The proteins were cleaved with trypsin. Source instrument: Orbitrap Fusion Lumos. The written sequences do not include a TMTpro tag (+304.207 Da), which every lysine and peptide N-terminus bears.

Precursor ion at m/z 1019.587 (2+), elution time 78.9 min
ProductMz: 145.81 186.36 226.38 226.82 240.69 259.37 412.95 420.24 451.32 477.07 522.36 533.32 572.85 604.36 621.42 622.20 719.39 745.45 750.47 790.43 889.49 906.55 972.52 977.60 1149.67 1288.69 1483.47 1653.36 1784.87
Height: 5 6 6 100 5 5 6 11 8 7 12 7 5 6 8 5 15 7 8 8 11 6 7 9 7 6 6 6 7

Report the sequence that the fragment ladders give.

The neutral mass of the precursor (m/z 1019.587, 2+) is 2037.159 Da.

For the y series, read from the C-terminus and start from water plus a proton (19.018):
y1 451.32: +432.30 = K(+304.21)
y2 522.36: +71.04 = A
y3 621.42: +99.06 = V
y4 750.47: +129.05 = E
y6 906.55: +156.08 = a gap that could be G + V
y7 977.60: +71.05 = A
y9 1149.67: +172.07 = a gap that could be A + T
Difference between MH+ and the last y ion: 888.50 = a stretch of undetermined residues

b ions in order from the N-terminus, measured from a proton (1.007):
b1 420.24: +419.23 = D with the terminal +304.21
b2 533.32: +113.08 = L/I
b3 604.36: +71.04 = A
b4 719.39: +115.03 = D
b5 790.43: +71.04 = A
b6 889.49: +99.06 = V
b? 1288.69: +399.20 = a stretch of undetermined residues

From these steps alone: DLADAV(172.07 Da)A(156.08 Da)EVAK. L stands for leucine or isoleucine, which have the same mass.

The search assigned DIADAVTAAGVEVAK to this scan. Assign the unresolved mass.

172.07 = TA (calculated 172.085)
156.08 = GV (calculated 156.090)
Peptide mass: 2037.160 Da (calculated).

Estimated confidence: 0.99
Assigned peaks: [(451.32, "y1 +K"), (522.36, "y2 +A"), (621.42, "y3 +V"), (750.47, "y4 +E"), (906.55, "y6 +GV"), (977.60, "y7 +A"), (1149.67, "y9 +TA"), (420.24, "b1 +D"), (533.32, "b2 +I"), (604.36, "b3 +A"), (719.39, "b4 +D"), (790.43, "b5 +A"), (889.49, "b6 +V"), (1288.69, "b11"), (972.52, "b7-H2O")]